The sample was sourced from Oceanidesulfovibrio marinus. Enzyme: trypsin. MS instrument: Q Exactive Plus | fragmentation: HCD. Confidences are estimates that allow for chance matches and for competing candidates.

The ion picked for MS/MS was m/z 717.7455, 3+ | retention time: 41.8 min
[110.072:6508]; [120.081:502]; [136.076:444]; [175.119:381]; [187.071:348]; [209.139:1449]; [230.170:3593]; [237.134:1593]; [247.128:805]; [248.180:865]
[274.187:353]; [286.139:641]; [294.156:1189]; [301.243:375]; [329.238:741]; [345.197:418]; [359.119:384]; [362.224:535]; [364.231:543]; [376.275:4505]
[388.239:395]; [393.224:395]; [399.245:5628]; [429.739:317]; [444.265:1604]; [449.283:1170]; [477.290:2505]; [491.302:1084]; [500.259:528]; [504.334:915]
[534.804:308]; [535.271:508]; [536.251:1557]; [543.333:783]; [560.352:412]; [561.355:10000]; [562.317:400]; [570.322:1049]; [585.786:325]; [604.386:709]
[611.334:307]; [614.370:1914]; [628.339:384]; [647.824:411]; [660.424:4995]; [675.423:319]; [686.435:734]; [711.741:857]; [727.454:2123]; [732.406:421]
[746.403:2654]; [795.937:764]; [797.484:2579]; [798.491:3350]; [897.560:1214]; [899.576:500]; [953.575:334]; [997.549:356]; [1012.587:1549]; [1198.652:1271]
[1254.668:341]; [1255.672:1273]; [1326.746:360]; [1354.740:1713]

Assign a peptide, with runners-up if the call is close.
[+229.1629]-VDVALAVDADGVHVGQK[+229.1629]
Estimated confidence: 0.99
Close rivals: none in contention

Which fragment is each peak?
561.355 -> y3, 110.072 -> imm(H), 399.245 -> y5++, 660.424 -> y4, 376.275 -> y1, 230.170 -> intact tag, 798.491 -> b6, 746.403 -> b13++, 797.484 -> y5, 477.290 -> y7++, 727.454 -> b5, 614.370 -> b4, 1354.740 -> b12, 444.265 -> b2, 237.134 -> internal-VH, 1012.587 -> b8, 209.139 -> internal-VH-CO, 1255.672 -> b11, 1198.652 -> b10, 897.560 -> b7, 294.156 -> internal-GVH, 570.322 -> y9++, 504.334 -> y2, 711.741 -> prec-H2O+++, 543.333 -> b3, 795.937 -> b14++, 329.238 -> b1, 286.139 -> internal-DVA, 393.224 -> internal-GVHV, 359.119 -> internal-DADG, 301.243 -> a1, 1326.746 -> a12, 187.071 -> internal-DA, 1254.668 -> y10, 953.575 -> y7, 534.804 -> y8++

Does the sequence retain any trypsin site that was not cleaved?
There are none.

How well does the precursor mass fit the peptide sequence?
Theoretical m/z 717.7440; mass error +2.1 ppm.